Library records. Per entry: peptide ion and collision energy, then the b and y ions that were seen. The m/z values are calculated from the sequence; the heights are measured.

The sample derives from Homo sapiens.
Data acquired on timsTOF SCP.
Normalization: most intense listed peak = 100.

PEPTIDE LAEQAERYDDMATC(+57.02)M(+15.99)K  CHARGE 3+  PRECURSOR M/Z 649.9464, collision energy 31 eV
294.148 65 y2
314.171 82 b3
442.230 57 b4
555.227 76 y4
697.306 7 b12++
753.805 74 y12++
757.304 12 y6
798.410 66 b7
882.355 100 y14++
917.874 46 y15++

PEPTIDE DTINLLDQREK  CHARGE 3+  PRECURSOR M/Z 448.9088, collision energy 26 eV
394.717 100 y6++
432.257 17 y3
451.259 73 y7++
508.280 68 y8++
560.315 51 y4
564.822 61 y9++
615.346 57 y10++
675.342 48 y5
788.426 63 y6
901.510 43 y7

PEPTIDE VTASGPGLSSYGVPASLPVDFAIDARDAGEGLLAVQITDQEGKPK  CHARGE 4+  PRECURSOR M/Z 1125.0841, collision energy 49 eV
429.282 58 y4
513.267 51 b6
572.304 81 y10++
621.838 100 y11++
683.372 37 b8
686.383 22 y6
770.441 64 y14++
857.436 45 b10
1020.500 45 b11
1077.521 59 b12
1143.600 38 y10
1176.589 40 b13
1661.370 42 y32++

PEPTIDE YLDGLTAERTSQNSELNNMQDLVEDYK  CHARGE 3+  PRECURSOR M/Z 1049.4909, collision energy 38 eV
277.155 53 b2
310.176 65 y2
392.182 54 b3
425.203 33 y3
449.203 40 b4
554.246 76 y4
562.287 72 b5
653.314 55 y5
663.335 40 b6
684.809 50 y11++
734.372 48 b7
741.351 81 y12++
766.398 37 y6
768.868 57 b14++
805.872 29 y13++
833.389 95 b15++
849.388 100 y14++
863.415 48 b8
881.425 77 y7
889.931 75 b16++
906.409 77 y15++
946.953 84 b17++
1003.974 56 b18++
1009.484 33 y8
1019.516 66 b9
1069.495 54 b19++
1120.563 57 b10
1133.524 26 b20++
1140.524 35 y9
1142.529 40 y19++
1207.050 63 y20++
1293.093 49 y22++
1297.114 65 b23++
1368.610 13 y11
1435.659 60 y25++

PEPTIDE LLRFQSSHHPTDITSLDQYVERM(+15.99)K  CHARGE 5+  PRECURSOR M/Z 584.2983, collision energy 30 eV
450.249 44 y3
530.345 58 b4
542.758 56 y8++
553.796 48 b9++
579.292 71 y4
599.300 100 y9++
602.323 66 b10++
642.816 75 y10++
652.847 51 b11++
658.404 55 b5
678.360 36 y5
693.340 51 y11++
710.360 97 b12++
749.882 79 y12++
766.902 57 b13++
841.424 57 y6
860.942 55 b15++
969.482 32 y7
969.526 58 b8
1106.585 14 b9

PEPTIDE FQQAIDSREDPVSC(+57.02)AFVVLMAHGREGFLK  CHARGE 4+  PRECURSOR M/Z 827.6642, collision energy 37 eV
276.134 82 b2
404.193 53 b3
475.230 67 b4
507.778 100 y9++
538.262 32 b9++
573.298 83 y10++
588.314 72 b5
595.775 68 b10++
644.302 68 b11++
679.374 74 y12++
693.836 53 b12++
703.341 28 b6
728.908 12 y13++
802.443 72 y14++
806.452 47 y7
837.961 46 y15++
943.511 37 y8
946.474 77 b8
961.492 72 y17++
975.954 6 b17++
1059.553 57 y19++
1145.588 53 y10
1147.551 30 b20++
1303.154 41 y23++

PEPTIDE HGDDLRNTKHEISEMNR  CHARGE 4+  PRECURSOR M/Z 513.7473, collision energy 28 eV
289.162 56 y2
420.202 45 y3
425.142 96 b4
508.235 49 y8++
519.260 5 b9++
549.245 46 y4
587.789 60 b10++
636.277 100 y5
708.853 49 b12++
749.361 38 y6
878.404 48 y7

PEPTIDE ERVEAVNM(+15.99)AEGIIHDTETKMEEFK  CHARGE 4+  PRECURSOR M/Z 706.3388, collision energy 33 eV
514.262 52 b4
585.299 51 b5
601.777 100 b11++
683.307 47 y5
684.367 59 b6
697.816 91 y11++
798.410 31 b7
810.901 65 y13++
903.933 84 y15++
912.450 72 y7
939.451 49 y16++
945.446 34 b8

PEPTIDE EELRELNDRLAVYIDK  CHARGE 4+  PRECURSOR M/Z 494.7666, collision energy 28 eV
262.140 69 y2
375.224 100 y3
489.293 81 y8++
538.287 68 y4
603.828 89 y10++
637.356 66 y5
660.370 51 y11++
670.352 74 b11++
719.886 42 b12++
801.418 54 b13++

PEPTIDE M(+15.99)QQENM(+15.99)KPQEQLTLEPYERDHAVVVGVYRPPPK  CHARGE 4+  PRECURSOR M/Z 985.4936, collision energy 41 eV
438.271 52 y4
533.202 52 b4
574.247 31 b9++
594.372 39 y5
647.245 45 b5
856.504 100 y7
866.406 58 b14++
913.525 56 y8
930.927 53 b15++
1040.060 35 y18++
1104.582 51 y19++
1111.662 38 y10

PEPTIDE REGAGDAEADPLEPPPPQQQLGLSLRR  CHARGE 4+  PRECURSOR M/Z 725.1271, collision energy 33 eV
429.191 59 b9++
586.258 100 b6
786.338 53 b8
793.960 53 y14++
857.375 96 b9
858.481 98 y15++
972.402 85 b10
1069.454 85 b11
1182.539 52 b12

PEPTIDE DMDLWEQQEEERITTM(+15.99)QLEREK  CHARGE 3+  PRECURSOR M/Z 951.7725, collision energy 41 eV
362.102 95 b3
432.257 69 y3
475.186 100 b4
561.299 46 y4
661.265 61 b5
674.383 60 y5
790.308 8 b6
904.446 44 y14++
952.920 46 b15++
1032.505 71 y16++
1046.425 53 b8
1097.026 75 y17++
1190.066 53 y18++

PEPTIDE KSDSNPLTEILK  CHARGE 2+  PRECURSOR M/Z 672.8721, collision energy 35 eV
331.161 37 b3
373.281 26 y3
418.193 83 b4
502.324 54 y4
532.236 41 b5
603.371 63 y5
629.289 100 b6
742.373 20 b7
813.508 62 y7
843.421 57 b8
927.551 56 y8
972.463 70 b9
1014.583 52 y9
1085.547 36 b10
1198.631 33 b11
1216.642 40 y11

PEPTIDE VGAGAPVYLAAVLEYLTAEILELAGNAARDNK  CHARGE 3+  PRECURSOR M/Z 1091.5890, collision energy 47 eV
356.193 100 b5
552.314 36 b7
603.321 27 y5
715.377 52 b8
899.499 27 b10
899.987 69 y17++